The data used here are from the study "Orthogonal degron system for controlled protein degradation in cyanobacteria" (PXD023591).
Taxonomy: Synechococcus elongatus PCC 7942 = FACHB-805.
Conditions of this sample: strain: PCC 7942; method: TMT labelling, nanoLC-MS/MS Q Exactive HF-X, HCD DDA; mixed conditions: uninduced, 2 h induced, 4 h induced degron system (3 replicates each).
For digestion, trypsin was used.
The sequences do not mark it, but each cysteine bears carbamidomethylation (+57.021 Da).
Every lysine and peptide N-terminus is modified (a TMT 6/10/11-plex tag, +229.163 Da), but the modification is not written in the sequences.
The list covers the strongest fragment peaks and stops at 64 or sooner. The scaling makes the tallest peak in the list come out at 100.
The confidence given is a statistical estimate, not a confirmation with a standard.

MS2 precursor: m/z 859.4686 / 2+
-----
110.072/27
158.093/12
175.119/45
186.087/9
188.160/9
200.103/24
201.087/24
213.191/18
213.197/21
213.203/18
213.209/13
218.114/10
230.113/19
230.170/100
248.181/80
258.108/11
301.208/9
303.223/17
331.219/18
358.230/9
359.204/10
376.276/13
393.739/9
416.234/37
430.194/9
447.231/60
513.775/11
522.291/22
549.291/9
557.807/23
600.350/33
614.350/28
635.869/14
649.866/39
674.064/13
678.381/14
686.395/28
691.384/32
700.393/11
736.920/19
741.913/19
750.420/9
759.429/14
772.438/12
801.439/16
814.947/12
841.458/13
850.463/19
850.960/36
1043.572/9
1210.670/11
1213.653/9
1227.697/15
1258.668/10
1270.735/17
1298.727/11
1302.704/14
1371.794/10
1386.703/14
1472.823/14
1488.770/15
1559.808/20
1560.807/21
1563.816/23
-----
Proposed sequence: ADTLRQEALATTQA (99%)
Modifications: only the fixed ones
Molecular formula: C69[13C]4H125N20[15N]O26
Calculated monoisotopic mass: 1716.9209 Da
Error: +1.0 ppm
Backbone bonds with an ion: 9 of 13
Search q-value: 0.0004
Residues the ladder does not order: T3-E7
Fragment assignments: 218.114 y2; 1302.704 y12; 301.208 b1; 416.234 b2; 1043.572 b7; 522.291 b7++; 557.807 b8++; 1227.697 b9; 614.350 b9++; 1298.727 b10; 649.866 b10++; 700.393 b11++; 814.947 b13++; 200.103 y2-H2O; 201.087 y2-NH3; 513.775 b7-NH3++; 549.291 b8-NH3++; 1210.670 b9-NH3; 691.384 b11-H2O++; 741.913 b12-H2O++; 1270.735 a10; 850.463 prec-H2O++; 850.960 prec-NH3++; 230.170 whole tag